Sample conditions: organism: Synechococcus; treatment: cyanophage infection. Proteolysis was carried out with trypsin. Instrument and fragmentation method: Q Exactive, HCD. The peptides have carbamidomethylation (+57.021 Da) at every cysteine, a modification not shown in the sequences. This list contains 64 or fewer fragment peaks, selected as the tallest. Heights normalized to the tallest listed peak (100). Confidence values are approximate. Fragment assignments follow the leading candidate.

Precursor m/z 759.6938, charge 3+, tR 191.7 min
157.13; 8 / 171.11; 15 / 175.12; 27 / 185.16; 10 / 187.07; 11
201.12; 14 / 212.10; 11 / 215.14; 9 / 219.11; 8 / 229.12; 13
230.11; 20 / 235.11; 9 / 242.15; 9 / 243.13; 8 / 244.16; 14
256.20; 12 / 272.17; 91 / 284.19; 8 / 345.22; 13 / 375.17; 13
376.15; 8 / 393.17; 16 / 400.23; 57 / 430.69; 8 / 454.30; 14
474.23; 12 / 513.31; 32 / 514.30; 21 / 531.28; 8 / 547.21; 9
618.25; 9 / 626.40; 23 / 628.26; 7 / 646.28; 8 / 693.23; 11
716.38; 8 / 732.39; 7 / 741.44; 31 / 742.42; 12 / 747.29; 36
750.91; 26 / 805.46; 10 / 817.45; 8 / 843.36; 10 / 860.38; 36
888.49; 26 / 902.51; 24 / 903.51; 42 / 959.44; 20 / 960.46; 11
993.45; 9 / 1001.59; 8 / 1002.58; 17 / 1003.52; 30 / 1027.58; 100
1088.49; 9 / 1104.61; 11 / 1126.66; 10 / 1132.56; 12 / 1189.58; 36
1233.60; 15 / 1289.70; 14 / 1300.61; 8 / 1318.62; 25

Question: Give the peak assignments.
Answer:
175.12	y1
272.17	y2
400.23	y3
513.31	y4
626.40	y5
888.49	y7
1003.52	y8
1132.56	y9
1189.58	y10
1318.62	y11
547.21	b5
618.25	b6
747.29	b7
860.38	b8
959.44	b9
1088.49	b10
1300.61	y11-H2O
843.36	b8-NH3
219.11	a2
187.07	int(EG)
201.12	int(VE-CO)
215.14	int(EL-CO)
229.12	int(VE)
242.15	int(IQ)
243.13	int(EL)

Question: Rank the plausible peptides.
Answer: {"M[+15.9949]VDGQAELVEGEDFDLIQPR": "99%"}

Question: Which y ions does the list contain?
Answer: y1, y2, y3, y4, y5, y7, y8, y9, y10 and y11.

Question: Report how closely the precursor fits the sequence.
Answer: By calculation the m/z is 759.6950, which means an error of -1.5 ppm.